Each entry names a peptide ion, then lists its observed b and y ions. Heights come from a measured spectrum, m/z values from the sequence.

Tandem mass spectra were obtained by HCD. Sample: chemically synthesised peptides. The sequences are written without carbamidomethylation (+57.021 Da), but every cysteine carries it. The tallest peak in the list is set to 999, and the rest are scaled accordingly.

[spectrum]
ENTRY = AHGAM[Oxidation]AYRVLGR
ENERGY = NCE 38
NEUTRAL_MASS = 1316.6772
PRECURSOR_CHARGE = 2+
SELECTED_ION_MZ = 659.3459
mass;Int.;Annotation
175.119;300;y1
209.103;999;b2
232.140;60;y2
266.125;340;b3
337.162;120;b4
345.224;50;y3
417.751;60;y7++
444.293;120;y4
555.298;20;y10++
623.827;20;y11++
763.457;20;y6
834.494;40;y7
1109.588;20;y10

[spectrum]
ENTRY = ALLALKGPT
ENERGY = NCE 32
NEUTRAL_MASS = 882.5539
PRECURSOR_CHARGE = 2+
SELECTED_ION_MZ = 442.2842
mass;Int.;Annotation
120.066;30;y1
185.128;999;b2
217.118;140;y2
274.140;210;y3
298.213;310;b3
350.224;40;y7++
369.250;40;b4
402.235;659;y4
515.319;500;y5
586.356;679;y6
667.450;20;b7
699.440;440;y7

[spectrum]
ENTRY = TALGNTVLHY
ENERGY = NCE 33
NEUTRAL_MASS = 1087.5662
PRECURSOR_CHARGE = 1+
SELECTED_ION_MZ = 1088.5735
mass;Int.;Annotation
173.092;40;b2
286.176;40;b3
319.140;999;y2
343.198;40;b4
432.224;490;y3
457.241;60;b5
531.293;120;y4
558.288;180;b6
632.340;120;y5
657.357;190;b7
746.383;50;y6
770.441;120;b8
803.405;150;y7
907.500;340;b9
916.489;110;y8

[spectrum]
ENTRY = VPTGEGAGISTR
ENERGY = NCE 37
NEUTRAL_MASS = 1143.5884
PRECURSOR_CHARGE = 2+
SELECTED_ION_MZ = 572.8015
mass;Int.;Annotation
175.119;90;y1
197.128;130;b2
276.167;30;y2
298.176;30;b3
355.198;20;b4
363.199;110;y3
476.283;40;y4
484.240;20;b5
523.267;270;y11++
533.304;230;y5
604.341;100;y6
661.363;579;y7
790.405;150;y8
847.427;869;y9
948.474;999;y10
1045.527;150;y11

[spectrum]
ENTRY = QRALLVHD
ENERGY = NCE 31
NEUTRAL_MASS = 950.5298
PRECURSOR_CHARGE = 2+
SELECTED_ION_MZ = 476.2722
mass;Int.;Annotation
271.104;629;y2
285.167;30;b2
356.204;10;b3
370.172;60;y3
409.753;80;b7++
469.288;110;b4
483.256;20;y4
582.372;460;b5
667.377;20;y6
681.441;999;b6

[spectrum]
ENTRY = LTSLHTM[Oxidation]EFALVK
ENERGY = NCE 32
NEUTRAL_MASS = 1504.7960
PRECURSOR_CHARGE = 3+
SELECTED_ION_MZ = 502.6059
mass;Int.;Annotation
147.113;709;y1
215.139;370;b2
246.181;529;y2
302.171;10;b3
359.265;170;y3
430.302;150;y4
465.223;10;b8++
477.752;20;y8++
546.281;939;y9++
574.276;20;b10++
577.371;120;y5
602.823;180;y10++
646.339;699;y11++
680.352;20;b12++
696.863;999;y12++
706.413;130;y6
853.449;130;y7
929.440;30;b8
954.496;470;y8
1076.508;30;b9
1091.555;150;y9
1147.545;240;b10
1204.639;20;y10

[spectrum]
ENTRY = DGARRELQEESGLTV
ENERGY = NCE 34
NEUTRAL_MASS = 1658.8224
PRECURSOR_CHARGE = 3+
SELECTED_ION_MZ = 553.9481
mass;Int.;Annotation
118.086;460;y1
219.134;509;y2
244.093;10;b3
343.172;20;b6++
399.714;10;b7++
463.744;30;b8++
528.265;90;b9++
556.295;20;b5
592.786;110;b10++
636.302;80;b11++
664.813;999;b12++
708.876;50;y12++
721.355;589;b13++
771.879;180;b14++

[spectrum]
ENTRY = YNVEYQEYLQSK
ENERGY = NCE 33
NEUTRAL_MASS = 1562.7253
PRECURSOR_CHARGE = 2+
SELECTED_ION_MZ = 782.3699
mass;Int.;Annotation
147.113;60;y1
234.145;140;y2
278.114;999;b2
362.203;160;y3
377.182;140;b3
475.287;180;y4
506.225;40;b4
638.351;170;y5
767.393;160;y6
895.452;130;y7
1058.515;320;y8
1187.558;280;y9
1286.626;140;y10
1400.669;20;y11

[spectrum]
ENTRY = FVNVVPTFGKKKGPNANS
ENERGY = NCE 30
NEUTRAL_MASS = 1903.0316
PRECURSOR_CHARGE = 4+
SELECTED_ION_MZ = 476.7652
mass;Int.;Annotation
106.050;140;y1
220.093;20;y2
247.144;270;b2
361.187;739;b3
449.246;70;y13+++
460.255;450;b4
500.780;30;y10++
515.291;20;y15+++
559.247;20;y6
574.315;110;y11++
624.838;110;y12++
673.365;999;y13++
687.342;20;y7
722.899;130;y14++
772.433;10;y15++
815.437;20;y8
1000.553;20;y10
1147.622;20;y11

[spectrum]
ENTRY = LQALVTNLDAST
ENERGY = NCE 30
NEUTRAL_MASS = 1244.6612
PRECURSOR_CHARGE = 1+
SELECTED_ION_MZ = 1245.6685
mass;Int.;Annotation
242.150;380;b2
313.187;999;b3
426.271;360;b4
506.246;30;y5
525.340;130;b5
626.387;80;b6
721.336;40;y7
740.430;80;b7
820.405;30;y8
853.514;160;b8
933.489;50;y9
968.541;30;b9

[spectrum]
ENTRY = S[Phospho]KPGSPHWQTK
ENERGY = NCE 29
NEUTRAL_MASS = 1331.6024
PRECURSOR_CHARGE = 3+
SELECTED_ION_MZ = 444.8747
mass;Int.;Annotation
147.113;70;y1
248.160;70;y2
350.182;30;y5++
376.219;40;y3
398.709;90;y6++
442.225;40;y7++
470.735;60;y8++
519.262;999;y9++
562.298;150;y4
583.309;10;y10++
699.357;50;y5
796.410;120;y6
883.442;40;y7
940.464;80;y8